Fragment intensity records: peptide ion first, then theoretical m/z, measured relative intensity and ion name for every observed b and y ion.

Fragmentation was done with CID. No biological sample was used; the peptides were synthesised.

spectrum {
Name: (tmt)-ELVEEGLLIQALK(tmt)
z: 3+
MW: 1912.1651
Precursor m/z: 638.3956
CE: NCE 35
344.731 | 6 = y4(2+)
376.276 | 100 = y1
401.273 | 6 = y5(2+)
489.360 | 91 = y2
542.868 | 3 = y8(2+)
560.397 | 37 = y3
607.390 | 6 = y9(2+)
671.911 | 3 = y10(2+)
688.456 | 31 = y4
801.540 | 6 = y5
999.556 | 11 = b7
1112.640 | 9 = b8
1225.724 | 6 = b9
}

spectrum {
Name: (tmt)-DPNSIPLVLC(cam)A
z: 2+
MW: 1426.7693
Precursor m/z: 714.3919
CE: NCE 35
250.086 | 5 = y2
363.170 | 10 = y3
462.238 | 2 = y4
643.325 | 1 = b4
672.375 | 90 = y6
756.409 | 100 = b5
785.459 | 1 = y7
966.546 | 5 = b7
1065.614 | 27 = b8
1178.698 | 19 = b9
}

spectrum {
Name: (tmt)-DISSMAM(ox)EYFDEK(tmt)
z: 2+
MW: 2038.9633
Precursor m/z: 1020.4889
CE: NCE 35
345.197 | 33 = b1
376.276 | 33 = y1
458.281 | 17 = b2
505.318 | 100 = y2
545.313 | 17 = b3
620.345 | 17 = y3
632.345 | 17 = b4
763.386 | 33 = b5
767.414 | 33 = y4
834.423 | 50 = b6
848.394 | 17 = y12(2+)
930.477 | 50 = y5
1059.520 | 17 = y6
1110.501 | 17 = b8
1277.592 | 17 = y8
1535.660 | 50 = b11
}

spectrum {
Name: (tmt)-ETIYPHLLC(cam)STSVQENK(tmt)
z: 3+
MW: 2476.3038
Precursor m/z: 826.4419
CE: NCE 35
359.213 | 2 = b1
376.276 | 54 = y1
460.260 | 5 = b2
485.763 | 95 = b6(2+)
490.319 | 27 = y2
542.305 | 71 = b7(2+)
561.304 | 2 = y8(2+)
573.345 | 17 = b3
598.847 | 56 = b8(2+)
619.361 | 39 = y3
641.319 | 2 = y9(2+)
678.863 | 63 = b9(2+)
697.861 | 7 = y10(2+)
722.379 | 15 = b10(2+)
736.408 | 78 = b4
747.420 | 100 = y4
754.403 | 29 = y11(2+)
772.903 | 10 = b11(2+)
816.419 | 7 = b12(2+)
846.488 | 37 = y5
865.953 | 7 = b13(2+)
871.459 | 10 = y13(2+)
929.982 | 61 = b14(2+)
933.520 | 54 = y6
952.991 | 2 = y14(2+)
970.520 | 20 = b6
994.503 | 51 = b15(2+)
1034.568 | 27 = y7
1051.525 | 44 = b16(2+)
1060.056 | 2 = y16(2+)
1083.604 | 15 = b7
1121.600 | 24 = y8
1196.688 | 7 = b8
1281.631 | 34 = y9
1394.715 | 22 = y10
1507.799 | 5 = y11
}

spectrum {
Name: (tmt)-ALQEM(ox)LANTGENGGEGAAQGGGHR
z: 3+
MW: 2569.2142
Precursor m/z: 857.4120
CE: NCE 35
301.207 | 6 = b1
369.199 | 12 = y3
405.702 | 12 = y9(2+)
414.291 | 18 = b2
426.221 | 12 = y4
470.223 | 6 = y10(2+)
483.242 | 65 = y5
498.734 | 6 = y11(2+)
527.245 | 24 = y12(2+)
542.350 | 29 = b3
584.266 | 35 = y13(2+)
611.301 | 53 = y6
648.787 | 6 = y14(2+)
671.393 | 35 = b4
677.298 | 24 = y15(2+)
682.338 | 76 = y7
727.822 | 18 = y16(2+)
753.375 | 24 = y8
784.843 | 24 = y17(2+)
810.397 | 100 = y9
818.428 | 65 = b5
820.362 | 29 = y18(2+)
931.512 | 53 = b6
939.439 | 47 = y10
950.422 | 6 = y20(2+)
996.461 | 29 = y11
1002.549 | 100 = b7
1053.482 | 59 = y12
1116.592 | 47 = b8
1135.514 | 6 = y23(2+)
1167.525 | 41 = y13
1198.559 | 29 = b23(2+)
1217.640 | 24 = b9
1274.661 | 6 = b10
1296.568 | 12 = y14
1353.589 | 24 = y15
1403.704 | 18 = b11
1454.637 | 12 = y16
1517.747 | 6 = b12
1568.680 | 12 = y17
}

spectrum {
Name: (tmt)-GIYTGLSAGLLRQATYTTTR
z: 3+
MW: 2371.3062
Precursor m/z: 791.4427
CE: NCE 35
287.192 | 11 = b1
377.214 | 10 = y3
400.276 | 19 = b2
407.209 | 3 = y7(2+)
471.238 | 3 = y8(2+)
478.262 | 8 = y4
549.289 | 4 = y9(2+)
563.339 | 16 = b3
605.831 | 11 = y10(2+)
641.325 | 11 = y5
662.373 | 7 = y11(2+)
664.387 | 16 = b4
690.883 | 12 = y12(2+)
716.430 | 38 = b12(2+)
721.408 | 37 = b5
726.402 | 14 = y13(2+)
742.373 | 40 = y6
769.918 | 100 = y14(2+)
780.459 | 34 = b13(2+)
813.410 | 23 = y7
815.978 | 19 = b14(2+)
826.460 | 8 = y15(2+)
834.492 | 23 = b6
854.971 | 25 = y16(2+)
866.501 | 40 = b15(2+)
905.495 | 26 = y17(2+)
921.524 | 16 = b7
941.469 | 47 = y8
948.033 | 25 = b16(2+)
987.026 | 78 = y18(2+)
992.561 | 11 = b8
998.557 | 37 = b17(2+)
1043.568 | 21 = y19(2+)
1049.081 | 7 = b18(2+)
1049.583 | 41 = b9
1097.570 | 4 = y9
1099.605 | 34 = b19(2+)
1162.667 | 12 = b10
1275.751 | 5 = b11
}

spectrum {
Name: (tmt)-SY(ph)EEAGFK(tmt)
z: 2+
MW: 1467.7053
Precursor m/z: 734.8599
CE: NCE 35
317.202 | 8 = b1
376.276 | 90 = y1
523.344 | 25 = y2
560.232 | 3 = b2
576.762 | 5 = y7(2+)
580.366 | 77 = y3
651.403 | 100 = y4
689.274 | 62 = b3
780.445 | 28 = y5
818.317 | 81 = b4
889.354 | 53 = b5
909.488 | 25 = y6
946.376 | 22 = b6
1093.444 | 49 = b7
1152.518 | 20 = y7
}

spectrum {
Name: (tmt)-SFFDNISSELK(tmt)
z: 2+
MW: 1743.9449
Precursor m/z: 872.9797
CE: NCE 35
317.202 | 6 = b1
376.276 | 58 = y1
464.271 | 10 = b2
489.360 | 25 = y2
611.339 | 9 = b3
618.402 | 6 = y3
705.434 | 15 = y4
714.882 | 6 = y10(2+)
726.366 | 100 = b4
792.466 | 39 = y5
840.409 | 89 = b5
905.551 | 20 = y6
953.493 | 24 = b6
1019.593 | 73 = y7
1040.525 | 8 = b7
1127.557 | 4 = b8
1134.620 | 14 = y8
1256.600 | 15 = b9
1281.689 | 11 = y9
1369.684 | 16 = b10
1428.757 | 9 = y10
}

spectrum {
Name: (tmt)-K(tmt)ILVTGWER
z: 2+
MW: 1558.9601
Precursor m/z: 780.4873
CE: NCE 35
304.162 | 4 = y2
456.836 | 15 = b4(2+)
487.277 | 2 = y8(2+)
490.241 | 4 = y3
507.360 | 13 = b5(2+)
535.871 | 30 = b6(2+)
547.262 | 17 = y4
587.428 | 54 = b1
628.910 | 35 = b7(2+)
648.310 | 30 = y5
693.431 | 100 = b8(2+)
700.512 | 37 = b2
747.378 | 39 = y6
813.596 | 43 = b3
860.462 | 37 = y7
912.665 | 50 = b4
973.547 | 59 = y8
1013.712 | 17 = b5
1070.734 | 13 = b6
1256.813 | 22 = b7
1385.856 | 85 = b8
}

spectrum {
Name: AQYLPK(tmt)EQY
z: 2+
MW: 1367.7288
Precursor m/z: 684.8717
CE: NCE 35
200.103 | 4 = b2
310.140 | 1 = y2
363.166 | 31 = b3
439.182 | 1 = y3
447.250 | 8 = y5(2+)
465.784 | 1 = b6(2+)
476.250 | 24 = b4
503.792 | 11 = y6(2+)
530.305 | 4 = b7(2+)
573.303 | 2 = b5
585.324 | 28 = y7(2+)
594.335 | 48 = b8(2+)
649.353 | 2 = y8(2+)
796.440 | 3 = y4
893.493 | 100 = y5
930.561 | 3 = b6
1006.577 | 19 = y6
1059.604 | 5 = b7
1169.640 | 8 = y7
}

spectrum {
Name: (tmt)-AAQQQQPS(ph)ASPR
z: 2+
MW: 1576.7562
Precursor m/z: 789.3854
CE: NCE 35
272.172 | 18 = y2
301.207 | 5 = b1
359.204 | 25 = y3
372.244 | 5 = b2
411.679 | 3 = y7(2+)
430.241 | 31 = y4
475.708 | 2 = y8(2+)
500.303 | 17 = b3
539.737 | 2 = y9(2+)
597.239 | 23 = y5
603.767 | 4 = y10(2+)
628.362 | 17 = b4
639.285 | 8 = y11(2+)
694.292 | 41 = y6
756.420 | 95 = b5
822.351 | 1 = y7
884.479 | 100 = b6
950.409 | 2 = y8
981.531 | 3 = b7
1078.468 | 2 = y9
1148.530 | 2 = b8
1219.567 | 10 = b9
1277.563 | 5 = y11
1306.599 | 10 = b10
1403.652 | 8 = b11
}

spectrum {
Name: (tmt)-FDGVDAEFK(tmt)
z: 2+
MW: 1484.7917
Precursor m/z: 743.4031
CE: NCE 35
376.276 | 6 = y1
377.239 | 10 = b1
492.266 | 100 = b2
523.344 | 15 = y2
549.287 | 2 = b3
648.355 | 2 = b4
652.387 | 3 = y3
723.424 | 30 = y4
763.382 | 22 = b5
834.419 | 2 = b6
838.451 | 5 = y5
937.519 | 2 = y6
963.462 | 7 = b7
994.541 | 96 = y7
1109.568 | 11 = y8
1110.531 | 7 = b8
}

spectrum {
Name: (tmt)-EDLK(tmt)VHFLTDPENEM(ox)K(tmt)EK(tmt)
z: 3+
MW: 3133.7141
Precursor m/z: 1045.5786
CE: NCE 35
376.276 | 5 = y1
474.240 | 8 = b2
505.318 | 2 = y2
522.329 | 2 = b5(2+)
590.858 | 12 = b6(2+)
626.852 | 2 = y6(2+)
664.392 | 12 = b7(2+)
720.934 | 10 = b8(2+)
739.900 | 77 = y8(2+)
771.458 | 5 = b9(2+)
828.972 | 100 = b10(2+)
862.576 | 5 = y3
944.582 | 10 = b4
978.013 | 2 = y12(2+)
1009.612 | 2 = y4
1180.709 | 5 = b6
1252.697 | 2 = y6
1327.777 | 2 = b7
1380.230 | 2 = b17(2+)
1440.861 | 2 = b8
1478.792 | 20 = y8
1656.936 | 45 = b10
}

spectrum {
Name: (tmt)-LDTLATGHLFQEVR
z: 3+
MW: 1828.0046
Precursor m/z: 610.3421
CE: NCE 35
274.187 | 45 = y2
403.230 | 7 = y3
458.281 | 14 = b2
464.754 | 21 = y7(2+)
493.264 | 10 = y8(2+)
519.793 | 69 = b8(2+)
531.289 | 21 = y4
543.788 | 14 = y9(2+)
559.329 | 14 = b3
576.335 | 55 = b9(2+)
579.307 | 10 = y10(2+)
635.849 | 7 = y11(2+)
649.869 | 14 = b10(2+)
672.413 | 24 = b4
678.357 | 100 = y5
686.373 | 14 = y12(2+)
713.898 | 28 = b11(2+)
743.450 | 28 = b5
778.420 | 100 = b12(2+)
791.441 | 62 = y6
827.954 | 10 = b13(2+)
844.498 | 17 = b6
901.519 | 41 = b7
928.500 | 10 = y7
985.521 | 10 = y8
1038.578 | 3 = b8
1086.569 | 3 = y9
}